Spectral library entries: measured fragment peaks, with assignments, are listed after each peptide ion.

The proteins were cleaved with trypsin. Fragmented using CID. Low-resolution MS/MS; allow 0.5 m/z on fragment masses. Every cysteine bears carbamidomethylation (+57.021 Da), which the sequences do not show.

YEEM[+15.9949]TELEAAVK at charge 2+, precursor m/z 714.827
<peaks>
265.22	40 [a2+]
293.11	40 [b2+]
388.31	53 [y4+]
390.30	30
421.99	33
461.27	62
462.26	23
470.39	63
471.30	40
507.42	26
517.34	61 [y5+]
525.43	29
541.46	28
550.50	34
551.25	29 [b4-H2O+]
559.16	27
559.90	43
568.12	41
569.16	143 [b4+]
570.23	71 [b4+ 13C]
573.23	25
576.57	31
587.37	124
589.39	46
624.49	23
625.36	40
627.19	30
630.42	87 [y6+]
631.48	38 [y6+ 13C]
632.84	37
633.50	39
639.24	999
759.43	61 [y7+]
760.67	38
785.49	25
786.45	30
792.65	30
793.60	50
804.46	71
805.50	34
809.33	394
810.09	271
811.07	22
836.53	23
858.79	44
859.61	27
860.49	108 [y8+]
861.48	52 [y8+ 13C]
909.77	27
914.44	32
944.51	28
951.52	47
952.50	23
958.11	231
959.14	61
1007.54	86 [y9+]
1008.57	36 [y9+ 13C]
1065.55	27
1066.55	35
1136.54	146 [y10+]
1137.57	59 [y10+ 13C]
1138.58	25
1152.57	38
1180.68	24
</peaks>
Posterior probability: 0.90